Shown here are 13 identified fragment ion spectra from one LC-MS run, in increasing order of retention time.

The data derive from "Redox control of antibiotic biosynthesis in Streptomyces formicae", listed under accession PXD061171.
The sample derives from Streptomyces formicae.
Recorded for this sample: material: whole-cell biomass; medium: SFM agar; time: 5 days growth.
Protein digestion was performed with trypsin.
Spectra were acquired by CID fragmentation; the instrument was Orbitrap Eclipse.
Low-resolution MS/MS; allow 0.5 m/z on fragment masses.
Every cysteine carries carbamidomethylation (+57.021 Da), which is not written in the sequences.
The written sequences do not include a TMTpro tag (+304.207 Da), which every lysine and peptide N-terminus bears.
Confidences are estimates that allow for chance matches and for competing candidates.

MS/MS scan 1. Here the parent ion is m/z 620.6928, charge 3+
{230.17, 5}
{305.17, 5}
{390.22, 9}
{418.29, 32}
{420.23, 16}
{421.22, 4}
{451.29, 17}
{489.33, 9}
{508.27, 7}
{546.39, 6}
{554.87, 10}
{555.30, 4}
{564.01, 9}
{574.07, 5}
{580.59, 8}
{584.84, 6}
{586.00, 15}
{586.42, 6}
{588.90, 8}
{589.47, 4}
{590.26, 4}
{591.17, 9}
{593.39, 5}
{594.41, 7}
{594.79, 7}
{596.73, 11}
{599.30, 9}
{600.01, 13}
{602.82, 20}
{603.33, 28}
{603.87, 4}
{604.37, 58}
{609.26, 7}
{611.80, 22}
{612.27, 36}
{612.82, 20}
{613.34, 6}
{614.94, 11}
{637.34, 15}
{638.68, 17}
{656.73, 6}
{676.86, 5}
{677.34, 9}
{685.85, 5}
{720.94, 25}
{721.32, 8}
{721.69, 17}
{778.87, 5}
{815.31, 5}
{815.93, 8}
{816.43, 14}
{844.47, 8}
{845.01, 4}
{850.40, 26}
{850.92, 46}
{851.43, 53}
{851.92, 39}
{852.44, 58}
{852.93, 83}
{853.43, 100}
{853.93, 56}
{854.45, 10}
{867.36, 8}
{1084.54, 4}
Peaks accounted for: b7(2+) at 612.27; b7-H2O(2+) at 603.33; y9(2+) at 720.94; y1 at 451.29; b1 at 420.23; y3 at 637.34; prec-H2O(3+) at 614.94; b6(2+) at 554.87; y2 at 508.27; b1 13C at 421.22
Sequence: DAGAGKDEGK, probability 0.90
Calculated mass: 1859.0570 Da; Backbone bonds with an ion: 5 of 9; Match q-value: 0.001; Protein match: MucB/RseB N-terminal domain-containing protein (KY5_4729, A0A291QE18)

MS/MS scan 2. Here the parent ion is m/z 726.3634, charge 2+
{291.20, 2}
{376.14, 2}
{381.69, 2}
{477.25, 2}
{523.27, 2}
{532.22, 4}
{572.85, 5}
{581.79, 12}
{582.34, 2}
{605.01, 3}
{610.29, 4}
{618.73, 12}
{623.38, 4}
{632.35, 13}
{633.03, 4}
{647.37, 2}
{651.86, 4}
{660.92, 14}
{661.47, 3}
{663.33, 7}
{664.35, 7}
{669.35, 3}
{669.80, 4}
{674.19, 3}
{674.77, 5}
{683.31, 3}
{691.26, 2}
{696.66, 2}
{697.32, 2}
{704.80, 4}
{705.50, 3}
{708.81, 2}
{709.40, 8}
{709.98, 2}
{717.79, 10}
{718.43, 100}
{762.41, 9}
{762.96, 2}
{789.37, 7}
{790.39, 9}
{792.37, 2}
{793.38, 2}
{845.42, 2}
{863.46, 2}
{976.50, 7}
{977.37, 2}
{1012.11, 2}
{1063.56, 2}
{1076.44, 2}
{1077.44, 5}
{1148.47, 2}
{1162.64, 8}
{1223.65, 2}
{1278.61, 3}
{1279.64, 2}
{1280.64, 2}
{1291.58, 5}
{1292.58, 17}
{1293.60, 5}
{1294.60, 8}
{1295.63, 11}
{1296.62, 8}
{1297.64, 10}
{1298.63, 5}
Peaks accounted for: b4 at 663.33; y7 at 789.37; a9 at 1063.56; b1 at 376.14; b2 at 477.25; b5 at 792.37
Sequence: ATADENAGGWR, probability 0.90
Calculated mass: 1450.7125 Da; Backbone bonds with an ion: 4 of 10; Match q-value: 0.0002; Protein match: TadE-like domain-containing protein (KY5_4680, A0A291QDQ4)

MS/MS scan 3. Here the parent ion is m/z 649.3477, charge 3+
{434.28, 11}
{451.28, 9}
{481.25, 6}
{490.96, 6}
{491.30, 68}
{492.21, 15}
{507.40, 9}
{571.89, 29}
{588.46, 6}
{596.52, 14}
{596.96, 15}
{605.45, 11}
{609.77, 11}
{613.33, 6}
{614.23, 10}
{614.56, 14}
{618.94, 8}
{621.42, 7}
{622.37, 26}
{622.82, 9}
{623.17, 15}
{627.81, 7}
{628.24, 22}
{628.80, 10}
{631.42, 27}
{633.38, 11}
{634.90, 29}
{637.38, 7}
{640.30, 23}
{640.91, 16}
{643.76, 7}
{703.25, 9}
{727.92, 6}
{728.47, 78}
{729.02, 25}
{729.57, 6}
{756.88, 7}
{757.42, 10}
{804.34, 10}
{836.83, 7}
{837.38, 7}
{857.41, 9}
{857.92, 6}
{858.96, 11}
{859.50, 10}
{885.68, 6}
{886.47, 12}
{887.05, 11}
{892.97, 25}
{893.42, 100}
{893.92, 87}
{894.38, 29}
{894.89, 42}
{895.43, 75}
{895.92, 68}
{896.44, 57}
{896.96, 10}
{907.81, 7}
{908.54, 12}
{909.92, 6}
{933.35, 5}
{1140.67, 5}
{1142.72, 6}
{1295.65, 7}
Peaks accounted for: b7(2+) at 728.47; y4 at 491.30; b4(2+) at 571.89; b5(2+) at 622.37; y4 13C at 492.21; b10(2+) at 886.47; y3 or b1 at 434.28; y7 at 804.34; b3(2+) at 507.40; y6 at 703.25; b9(2+) at 836.83; b4 at 1142.72; b5-H2O(2+) at 613.33; y8 at 933.35
Sequence: EKFETPDGCVR, probability 0.99
Calculated mass: 1945.0224 Da; Backbone bonds with an ion: 6 of 10; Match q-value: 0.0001; Protein match: Oxidoreductase (KY5_0855c, A0A291Q2X6)

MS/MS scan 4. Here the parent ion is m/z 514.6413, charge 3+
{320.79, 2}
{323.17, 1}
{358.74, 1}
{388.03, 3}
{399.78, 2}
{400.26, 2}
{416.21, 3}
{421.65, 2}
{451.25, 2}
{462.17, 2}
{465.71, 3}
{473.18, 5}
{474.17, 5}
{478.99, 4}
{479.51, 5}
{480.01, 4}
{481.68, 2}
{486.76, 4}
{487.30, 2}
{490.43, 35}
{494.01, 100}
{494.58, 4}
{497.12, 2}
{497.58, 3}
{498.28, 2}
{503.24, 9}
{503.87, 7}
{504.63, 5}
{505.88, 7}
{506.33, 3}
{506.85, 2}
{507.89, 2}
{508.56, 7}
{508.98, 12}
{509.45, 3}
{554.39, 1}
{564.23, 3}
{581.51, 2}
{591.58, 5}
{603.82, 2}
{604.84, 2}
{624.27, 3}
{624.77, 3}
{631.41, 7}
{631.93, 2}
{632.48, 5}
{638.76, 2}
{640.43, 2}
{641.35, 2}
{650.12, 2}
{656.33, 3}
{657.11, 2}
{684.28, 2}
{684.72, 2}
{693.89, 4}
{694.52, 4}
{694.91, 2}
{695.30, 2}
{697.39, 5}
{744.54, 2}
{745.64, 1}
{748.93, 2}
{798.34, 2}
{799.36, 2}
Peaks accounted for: prec-H2O(3+) at 508.98; y5 at 503.24; b4 at 631.41; y7 at 697.39; y4 at 416.21; y8 at 798.34; b5 at 744.54
Sequence: ALAALTGHSAAVR, probability 0.90
Calculated mass: 1540.9010 Da; Backbone bonds with an ion: 5 of 12; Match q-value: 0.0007; Protein match: High-affnity carbon uptake protein Hat/HatR (KY5_4304c, A0A291QCH2)

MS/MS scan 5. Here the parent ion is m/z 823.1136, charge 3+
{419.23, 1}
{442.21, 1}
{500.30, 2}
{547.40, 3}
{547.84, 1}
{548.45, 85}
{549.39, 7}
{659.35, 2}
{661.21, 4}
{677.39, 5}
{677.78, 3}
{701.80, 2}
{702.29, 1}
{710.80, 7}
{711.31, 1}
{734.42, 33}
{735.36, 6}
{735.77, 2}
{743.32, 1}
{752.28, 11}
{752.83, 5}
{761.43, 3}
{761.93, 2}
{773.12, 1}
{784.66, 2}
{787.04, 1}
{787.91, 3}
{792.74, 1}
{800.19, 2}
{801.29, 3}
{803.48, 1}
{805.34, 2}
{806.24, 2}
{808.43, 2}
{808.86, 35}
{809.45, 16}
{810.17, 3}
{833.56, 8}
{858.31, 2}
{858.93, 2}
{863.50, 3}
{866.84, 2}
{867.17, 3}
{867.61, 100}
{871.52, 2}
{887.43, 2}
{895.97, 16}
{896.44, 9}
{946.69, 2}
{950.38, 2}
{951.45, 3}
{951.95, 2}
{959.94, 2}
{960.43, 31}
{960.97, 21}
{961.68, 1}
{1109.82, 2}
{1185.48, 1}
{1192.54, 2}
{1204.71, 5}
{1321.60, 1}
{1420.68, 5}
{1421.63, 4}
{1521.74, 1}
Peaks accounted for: b16(2+) at 867.61; y2 at 548.45; b15-H2O(2+) at 808.86; y4 at 734.42; b18(2+) at 960.43; b17(2+) at 895.97; b14-H2O(2+) at 752.28; y5 at 833.56; b13(2+) at 710.80; b13 at 1420.68; y3 at 677.39; b13 13C at 1421.63; b14(2+) at 761.43; b18-H2O(2+) at 951.45; b7 at 863.50; y15(2+) at 867.17; b8 at 950.38; b13-H2O(2+) at 701.80; b11 at 1192.54; b14 at 1521.74; b12 at 1321.60
Sequence: NASSAGASGGQEVTLVGEPK, probability 0.99
Calculated mass: 2466.3211 Da; Backbone bonds with an ion: 11 of 19; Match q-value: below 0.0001; Protein match: Uncharacterized protein (KY5_2738, A0A291Q8A8)

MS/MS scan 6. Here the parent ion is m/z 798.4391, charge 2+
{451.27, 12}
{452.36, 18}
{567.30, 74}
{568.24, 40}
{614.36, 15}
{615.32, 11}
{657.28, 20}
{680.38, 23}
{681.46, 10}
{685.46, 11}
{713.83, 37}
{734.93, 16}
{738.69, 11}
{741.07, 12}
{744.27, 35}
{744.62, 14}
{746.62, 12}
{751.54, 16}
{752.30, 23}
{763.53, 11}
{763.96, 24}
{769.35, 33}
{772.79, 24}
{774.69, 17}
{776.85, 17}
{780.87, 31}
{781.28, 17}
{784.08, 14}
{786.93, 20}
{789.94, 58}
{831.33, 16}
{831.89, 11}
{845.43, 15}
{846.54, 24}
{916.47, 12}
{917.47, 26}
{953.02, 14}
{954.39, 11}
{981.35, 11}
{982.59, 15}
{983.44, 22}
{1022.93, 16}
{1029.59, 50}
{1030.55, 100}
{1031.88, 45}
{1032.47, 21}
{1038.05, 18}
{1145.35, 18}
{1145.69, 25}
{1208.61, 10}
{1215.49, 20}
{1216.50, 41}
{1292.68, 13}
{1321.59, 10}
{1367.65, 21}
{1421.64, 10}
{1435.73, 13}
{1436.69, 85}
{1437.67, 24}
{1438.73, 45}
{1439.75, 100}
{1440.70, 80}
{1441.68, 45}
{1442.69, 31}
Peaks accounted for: b2 at 567.30; y11 at 1029.59; b3 at 680.38; b1 at 452.36; b4 at 751.54; b7 at 982.59; y9 at 845.43; y6 at 614.36; y10 at 916.47; b12 at 1421.64; b3 13C at 681.46
Sequence: FDLASGSPGALTR, probability 0.90
Calculated mass: 1594.8640 Da; Backbone bonds with an ion: 6 of 12; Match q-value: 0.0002; Protein match: Putative reductase (KY5_5288, A0A291QFL4)

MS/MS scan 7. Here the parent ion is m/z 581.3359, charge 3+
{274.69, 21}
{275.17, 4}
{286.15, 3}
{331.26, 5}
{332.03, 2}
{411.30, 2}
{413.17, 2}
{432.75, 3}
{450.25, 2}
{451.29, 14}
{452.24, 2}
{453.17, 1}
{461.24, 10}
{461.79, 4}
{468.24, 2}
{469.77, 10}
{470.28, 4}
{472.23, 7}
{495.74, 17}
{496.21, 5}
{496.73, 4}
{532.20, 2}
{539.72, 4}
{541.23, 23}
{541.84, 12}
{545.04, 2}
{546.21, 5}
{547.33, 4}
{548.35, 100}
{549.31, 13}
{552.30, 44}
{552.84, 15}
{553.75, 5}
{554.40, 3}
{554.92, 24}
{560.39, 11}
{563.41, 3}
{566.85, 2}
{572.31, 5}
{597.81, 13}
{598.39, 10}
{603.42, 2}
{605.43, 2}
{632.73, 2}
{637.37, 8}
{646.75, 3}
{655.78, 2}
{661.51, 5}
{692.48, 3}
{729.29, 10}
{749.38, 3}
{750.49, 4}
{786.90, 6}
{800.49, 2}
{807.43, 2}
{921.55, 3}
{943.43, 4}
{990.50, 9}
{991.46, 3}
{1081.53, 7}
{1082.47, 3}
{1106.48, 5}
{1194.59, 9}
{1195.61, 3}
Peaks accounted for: y2 at 548.35; b9(2+) at 541.23; y2(2+) at 274.69; y1 at 451.29; y2 13C at 549.31; b10(2+) at 597.81; b8(2+) at 461.24; b10 at 1194.59; b11-H2O(2+) at 637.37; b9 at 1081.53; y3(2+) at 331.26; y3 at 661.51; b3 at 546.21; b5 at 750.49; b7(2+) at 432.75; b10 13C at 1195.61; b9 13C at 1082.47; b8 at 921.55; y6(2+) at 468.24; b6 at 807.43; y1 13C at 452.24
Sequence: AGIGFGGGCLPK, probability 0.99
Calculated mass: 1740.9842 Da; Backbone bonds with an ion: 8 of 11; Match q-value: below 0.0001

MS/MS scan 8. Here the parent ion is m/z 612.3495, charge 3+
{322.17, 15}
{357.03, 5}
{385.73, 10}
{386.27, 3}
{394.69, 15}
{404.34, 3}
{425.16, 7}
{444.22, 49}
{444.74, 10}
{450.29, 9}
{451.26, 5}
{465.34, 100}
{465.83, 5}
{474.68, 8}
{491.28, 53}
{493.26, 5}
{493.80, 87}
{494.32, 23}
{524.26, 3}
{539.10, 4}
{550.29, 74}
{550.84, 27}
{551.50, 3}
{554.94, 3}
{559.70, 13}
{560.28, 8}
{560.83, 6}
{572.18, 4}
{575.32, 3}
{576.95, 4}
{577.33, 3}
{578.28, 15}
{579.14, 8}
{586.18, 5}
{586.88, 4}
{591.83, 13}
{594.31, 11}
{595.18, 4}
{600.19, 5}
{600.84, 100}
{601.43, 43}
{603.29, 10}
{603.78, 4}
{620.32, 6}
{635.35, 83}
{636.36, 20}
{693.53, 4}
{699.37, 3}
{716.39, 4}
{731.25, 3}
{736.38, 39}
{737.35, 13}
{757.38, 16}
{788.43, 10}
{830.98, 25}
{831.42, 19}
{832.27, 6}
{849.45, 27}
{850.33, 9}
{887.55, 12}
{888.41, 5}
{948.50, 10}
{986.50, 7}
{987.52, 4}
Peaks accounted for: b9(2+) at 600.84; b7(2+) at 493.80; y5 at 635.35; b8(2+) at 550.29; b6(2+) at 444.22; y6 at 736.38; y7 at 849.45; b13(2+) at 830.98; y5 13C at 636.36; b12(2+) at 757.38; b5(2+) at 394.69; y2 at 322.17; y4 at 578.28; y6 13C at 737.35; y10(2+) at 559.70; b9-H2O(2+) at 591.83; b6 at 887.55; y11-H2O(2+) at 594.31; y11(2+) at 603.29; b5 at 788.43; y8 at 948.50; y7 13C at 850.33; y3 at 450.29; y8(2+) at 474.68; y7(2+) at 425.16; b7 at 986.50; b6 13C at 888.41; b11(2+) at 693.53; b7 13C at 987.52; y13(2+) at 716.39; b1 at 404.34; b4-H2O at 699.37; y9(2+) at 524.26
Sequence: VPESAVVITGQQFR, probability 0.99
Calculated mass: 1834.0273 Da; Backbone bonds with an ion: 12 of 13; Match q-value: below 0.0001; Protein match: Putative sialidase (KY5_7050c, A0A291QKH3)

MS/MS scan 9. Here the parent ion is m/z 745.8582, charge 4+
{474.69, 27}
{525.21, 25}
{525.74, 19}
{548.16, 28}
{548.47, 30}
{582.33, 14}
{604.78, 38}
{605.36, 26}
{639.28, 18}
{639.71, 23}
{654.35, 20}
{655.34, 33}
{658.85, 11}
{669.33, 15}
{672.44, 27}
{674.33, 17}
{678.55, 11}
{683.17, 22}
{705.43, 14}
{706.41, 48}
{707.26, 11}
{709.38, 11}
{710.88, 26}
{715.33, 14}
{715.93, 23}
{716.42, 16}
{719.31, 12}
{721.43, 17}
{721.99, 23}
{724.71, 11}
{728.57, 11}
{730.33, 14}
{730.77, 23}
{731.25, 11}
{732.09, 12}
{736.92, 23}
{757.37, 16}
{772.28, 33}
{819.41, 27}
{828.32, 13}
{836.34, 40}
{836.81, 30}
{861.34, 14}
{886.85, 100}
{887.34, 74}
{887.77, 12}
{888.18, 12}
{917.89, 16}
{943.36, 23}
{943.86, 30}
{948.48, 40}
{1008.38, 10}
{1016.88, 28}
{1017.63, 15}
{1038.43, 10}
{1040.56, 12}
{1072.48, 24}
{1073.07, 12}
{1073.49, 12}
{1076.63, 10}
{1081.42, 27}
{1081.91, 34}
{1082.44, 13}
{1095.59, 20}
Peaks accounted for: y17(2+) at 886.85; b4 at 706.41; b6 at 948.48; y16(2+) at 836.34; y20(2+) at 1081.91; y15(2+) at 772.28; y19(2+) at 1016.88; b5 at 819.41; y18(2+) at 943.36; b7 at 1095.59; y8 at 828.32; b4 13C at 707.26
Sequence: TDQGIEFLTQDEADTLAGTDGDAHR, probability 0.90
Calculated mass: 2979.4018 Da; Backbone bonds with an ion: 8 of 24; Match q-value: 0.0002; Protein match: Catalase (KY5_5164c, A0A291QEZ8)

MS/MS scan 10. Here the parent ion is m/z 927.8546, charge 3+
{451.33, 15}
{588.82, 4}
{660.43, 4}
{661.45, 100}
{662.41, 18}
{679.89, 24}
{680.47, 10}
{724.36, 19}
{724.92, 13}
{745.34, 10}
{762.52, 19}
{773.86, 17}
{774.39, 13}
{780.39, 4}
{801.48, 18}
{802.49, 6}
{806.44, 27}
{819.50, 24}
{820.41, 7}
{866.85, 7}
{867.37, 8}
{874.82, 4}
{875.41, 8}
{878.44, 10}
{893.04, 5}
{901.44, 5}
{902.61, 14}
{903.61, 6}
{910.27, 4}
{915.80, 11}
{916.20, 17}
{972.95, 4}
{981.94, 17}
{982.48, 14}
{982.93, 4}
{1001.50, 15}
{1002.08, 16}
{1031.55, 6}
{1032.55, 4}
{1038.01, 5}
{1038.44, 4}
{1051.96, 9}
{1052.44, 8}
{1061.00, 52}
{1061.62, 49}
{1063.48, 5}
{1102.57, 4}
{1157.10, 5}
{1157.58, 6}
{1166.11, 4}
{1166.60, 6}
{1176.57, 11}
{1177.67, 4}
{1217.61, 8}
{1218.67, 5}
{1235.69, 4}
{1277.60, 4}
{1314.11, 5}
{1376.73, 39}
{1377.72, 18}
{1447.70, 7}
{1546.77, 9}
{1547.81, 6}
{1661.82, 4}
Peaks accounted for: y3 at 661.45; b19(2+) at 1061.00; b11 at 1376.73; b11-H2O(2+) at 679.89; y5 at 819.50; b12(2+) at 724.36; y4 at 762.52; b11 13C at 1377.72; y3 13C at 662.41; y5-H2O at 801.48; b17(2+) at 981.94; b13(2+) at 773.86; y1 at 451.33; b18-H2O(2+) at 1001.50; y6-H2O at 902.61; b9 at 1176.57; b6 at 878.44; b13 at 1546.77; b19-H2O(2+) at 1051.96; y9-H2O at 1217.61; y5 13C at 820.41; b12 at 1447.70; b13 13C at 1547.81; y7-H2O at 1031.55; b21-H2O(2+) at 1157.10; b8 at 1063.48; b9 13C at 1177.67; b14 at 1661.82; b10 at 1277.60; y9 at 1235.69; b17-H2O(2+) at 972.95
Sequence: QSGSTIGQITVAVDAETGTPLK, probability 0.99
Calculated mass: 2780.5417 Da; Backbone bonds with an ion: 12 of 21; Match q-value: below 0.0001; Protein match: MucB/RseB N-terminal domain-containing protein (KY5_4729, A0A291QE18)

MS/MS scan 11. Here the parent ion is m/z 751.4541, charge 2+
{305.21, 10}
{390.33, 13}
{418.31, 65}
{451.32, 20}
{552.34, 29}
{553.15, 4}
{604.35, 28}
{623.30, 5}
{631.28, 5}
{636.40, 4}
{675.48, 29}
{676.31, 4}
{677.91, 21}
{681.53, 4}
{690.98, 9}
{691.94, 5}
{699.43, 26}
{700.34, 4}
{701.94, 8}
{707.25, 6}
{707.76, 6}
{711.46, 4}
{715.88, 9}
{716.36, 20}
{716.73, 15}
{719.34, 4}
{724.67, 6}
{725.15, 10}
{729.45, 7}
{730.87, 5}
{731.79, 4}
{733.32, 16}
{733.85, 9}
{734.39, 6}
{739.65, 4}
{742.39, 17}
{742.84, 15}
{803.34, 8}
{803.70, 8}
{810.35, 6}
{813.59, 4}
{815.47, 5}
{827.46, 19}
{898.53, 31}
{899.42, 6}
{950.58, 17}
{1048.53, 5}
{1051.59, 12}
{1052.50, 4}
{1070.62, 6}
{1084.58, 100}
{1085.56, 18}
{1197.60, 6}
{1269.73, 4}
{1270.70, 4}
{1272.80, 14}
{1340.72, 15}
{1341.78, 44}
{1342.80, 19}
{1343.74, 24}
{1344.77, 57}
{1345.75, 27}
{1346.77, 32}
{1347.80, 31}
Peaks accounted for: y6 at 1084.58; b1 at 418.31; y5 at 898.53; b3 at 675.48; y2 at 552.34; b2 at 604.35; y3 at 699.43; y1 at 451.32; y4 at 827.46; y6 13C at 1085.56; b5 at 950.58; prec-H2O(2+) at 742.39; a1 at 390.33; b6 at 1051.59; b4 at 803.34; y5 13C at 899.42; b6 13C at 1052.50; b3 13C at 676.31; y3-H2O at 681.53; y3 13C at 700.34; y2 13C at 553.15
Sequence: IWAQFTK, probability 0.99
Calculated mass: 1500.8950 Da; Backbone bonds with an ion: 6 of 6; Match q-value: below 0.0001; Protein match: Multimodular transpeptidase-transglycosylase (KY5_3031, A0A291Q8L8)

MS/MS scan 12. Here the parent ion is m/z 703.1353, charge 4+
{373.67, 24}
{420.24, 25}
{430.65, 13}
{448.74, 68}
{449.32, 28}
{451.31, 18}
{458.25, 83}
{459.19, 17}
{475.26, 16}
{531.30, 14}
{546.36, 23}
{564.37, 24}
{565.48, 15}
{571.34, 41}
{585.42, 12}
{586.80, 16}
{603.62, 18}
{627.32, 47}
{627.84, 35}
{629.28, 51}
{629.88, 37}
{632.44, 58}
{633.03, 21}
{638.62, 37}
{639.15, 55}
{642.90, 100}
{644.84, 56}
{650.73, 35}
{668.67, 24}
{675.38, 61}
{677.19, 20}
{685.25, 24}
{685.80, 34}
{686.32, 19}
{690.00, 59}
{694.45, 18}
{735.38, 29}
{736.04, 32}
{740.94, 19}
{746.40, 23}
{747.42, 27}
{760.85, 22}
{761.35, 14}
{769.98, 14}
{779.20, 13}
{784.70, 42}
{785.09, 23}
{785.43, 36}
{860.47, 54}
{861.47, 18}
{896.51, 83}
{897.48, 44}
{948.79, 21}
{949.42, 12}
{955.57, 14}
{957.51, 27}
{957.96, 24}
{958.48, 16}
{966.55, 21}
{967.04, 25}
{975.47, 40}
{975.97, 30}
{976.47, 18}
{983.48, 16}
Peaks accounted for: y7 at 896.51; y3 at 458.25; y7(2+) at 448.74; b4 at 675.38; b6 at 860.47; y7 13C at 897.48; y4 at 571.34; y18(2+) at 975.47; b13(2+) at 785.43; b12(2+) at 735.38; b7 or b17(2+) at 957.51; y10(2+) at 564.37; b3 at 546.36; b5 at 746.40; b6 13C at 861.47; y3 13C at 459.19; b2 at 475.26; y8 at 983.48; y14(2+) at 769.98
Sequence: AVAEANPNTVVVVNSGSPVELPWR, probability 0.99
Calculated mass: 2808.5095 Da; Backbone bonds with an ion: 13 of 23; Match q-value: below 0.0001; Protein match: Beta-glucosidase (KY5_2472c, A0A291Q6S7)

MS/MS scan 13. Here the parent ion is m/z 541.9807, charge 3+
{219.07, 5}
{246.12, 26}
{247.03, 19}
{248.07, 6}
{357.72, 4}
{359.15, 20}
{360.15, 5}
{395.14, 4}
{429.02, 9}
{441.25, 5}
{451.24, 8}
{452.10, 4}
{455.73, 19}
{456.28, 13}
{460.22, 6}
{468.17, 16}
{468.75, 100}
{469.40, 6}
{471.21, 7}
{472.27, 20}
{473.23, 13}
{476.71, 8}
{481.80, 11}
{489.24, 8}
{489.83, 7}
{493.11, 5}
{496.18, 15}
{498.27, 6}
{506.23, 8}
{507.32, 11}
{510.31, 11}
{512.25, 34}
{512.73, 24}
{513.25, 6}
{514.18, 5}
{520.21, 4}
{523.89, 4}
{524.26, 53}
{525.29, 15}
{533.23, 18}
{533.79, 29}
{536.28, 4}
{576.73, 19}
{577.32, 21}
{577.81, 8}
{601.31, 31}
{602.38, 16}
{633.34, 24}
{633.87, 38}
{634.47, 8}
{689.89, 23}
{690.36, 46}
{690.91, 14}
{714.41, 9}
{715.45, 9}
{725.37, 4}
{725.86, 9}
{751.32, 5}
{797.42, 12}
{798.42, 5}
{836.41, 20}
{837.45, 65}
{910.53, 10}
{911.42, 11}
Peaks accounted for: b9(2+) at 690.36; b6(2+) at 512.25; y5 at 601.31; y2 at 246.12; b8(2+) at 633.34; y4 at 472.27; y3 at 359.15; b7(2+) at 576.73; b5(2+) at 455.73; y5 13C at 602.38; b4 at 797.42; a2 at 507.32; b5 at 910.53; y6 at 714.41; b10(2+) at 725.86; y3 13C at 360.15; b4 13C at 798.42; y6(2+) at 357.72
Sequence: TEFDLLELLAR, probability 0.90
Calculated mass: 1622.9204 Da; Backbone bonds with an ion: 7 of 10; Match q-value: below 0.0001; Protein match: Phosphate regulon transcriptional regulatory protein PhoB (SphR) (KY5_7481, A0A291QLB7)